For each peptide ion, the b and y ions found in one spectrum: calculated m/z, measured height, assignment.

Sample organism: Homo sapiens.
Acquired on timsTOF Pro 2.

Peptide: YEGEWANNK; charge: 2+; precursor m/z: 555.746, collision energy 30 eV
{261.156, 999} = y(2)
{350.135, 180} = b(3)
{375.199, 360} = y(3)
{446.236, 753} = y(4)
{632.315, 655} = y(5)
{736.294, 442} = b(6)
{761.358, 475} = y(6)
{818.379, 770} = y(7)
{947.422, 540} = y(8)

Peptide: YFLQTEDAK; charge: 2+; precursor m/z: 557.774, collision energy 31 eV
{218.150, 546} = y(2)
{311.139, 688} = b(2)
{333.177, 604} = y(3)
{424.223, 218} = b(3)
{462.219, 680} = y(4)
{563.267, 747} = y(5)
{691.326, 688} = y(6)
{804.410, 999} = y(7)
{951.478, 201} = y(8)

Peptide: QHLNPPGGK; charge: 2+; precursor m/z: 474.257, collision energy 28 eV
{204.134, 73} = y(2)
{261.156, 147} = y(3)
{266.125, 269} = b(2)
{358.208, 372} = y(4)
{379.209, 79} = b(3)
{455.261, 999} = y(5)
{493.252, 88} = b(4)
{569.304, 348} = y(6)
{590.305, 92} = b(5)
{682.388, 262} = y(7)
{687.357, 57} = b(6)
{744.379, 139} = b(7)
{801.400, 95} = b(8)
{819.447, 114} = y(8)

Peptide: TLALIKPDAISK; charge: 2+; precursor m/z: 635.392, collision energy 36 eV
{215.139, 999} = b(2)
{234.145, 406} = y(2)
{286.176, 508} = b(3)
{399.260, 491} = b(4)
{418.266, 356} = y(4)
{512.344, 372} = b(5)
{630.346, 508} = y(6)
{758.441, 169} = y(7)
{871.525, 847} = y(8)
{923.556, 440} = b(9)
{984.609, 186} = y(9)
{1036.640, 542} = b(10)
{1055.646, 406} = y(10)

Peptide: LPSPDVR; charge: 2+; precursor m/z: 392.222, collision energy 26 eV
{274.187, 480} = y(2)
{389.214, 257} = y(3)
{486.267, 999} = y(4)
{573.299, 639} = y(5)
{670.352, 565} = y(6)

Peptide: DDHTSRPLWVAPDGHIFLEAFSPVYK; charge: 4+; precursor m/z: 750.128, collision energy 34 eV
{310.176, 611} = y(2)
{368.120, 626} = b(3)
{461.723, 924} = b(8)++
{469.168, 656} = b(4)
{506.297, 149} = y(4)
{554.762, 388} = b(9)++
{593.329, 164} = y(5)
{604.296, 760} = b(10)++
{639.815, 731} = b(11)++
{712.301, 597} = b(6)
{725.890, 999} = y(12)++
{740.398, 149} = y(6)
{754.401, 597} = y(13)++
{774.365, 388} = b(14)++
{811.435, 373} = y(7)
{842.895, 418} = b(15)++
{899.437, 701} = b(16)++
{940.477, 149} = y(8)
{945.493, 939} = y(17)++
{1029.513, 581} = b(18)++
{1053.562, 179} = y(9)
{1200.630, 149} = y(10)

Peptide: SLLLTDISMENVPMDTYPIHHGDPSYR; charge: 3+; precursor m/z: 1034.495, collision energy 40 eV
{314.207, 999} = b(3)
{427.292, 599} = b(4)
{522.267, 621} = y(4)
{528.339, 222} = b(5)
{643.366, 843} = b(6)
{756.450, 710} = b(7)
{893.404, 533} = y(15)++
{1064.481, 511} = y(18)++
{1130.001, 555} = y(19)++
{1173.518, 888} = y(20)++
{1290.609, 866} = b(23)++

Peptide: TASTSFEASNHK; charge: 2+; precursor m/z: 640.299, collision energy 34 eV
{260.124, 341} = b(3)
{284.172, 658} = y(2)
{398.215, 329} = y(3)
{485.247, 611} = y(4)
{556.284, 999} = y(5)
{685.326, 658} = y(6)
{724.315, 317} = b(7)
{832.395, 517} = y(7)
{919.427, 599} = y(8)
{1020.474, 529} = y(9)
{1107.506, 482} = y(10)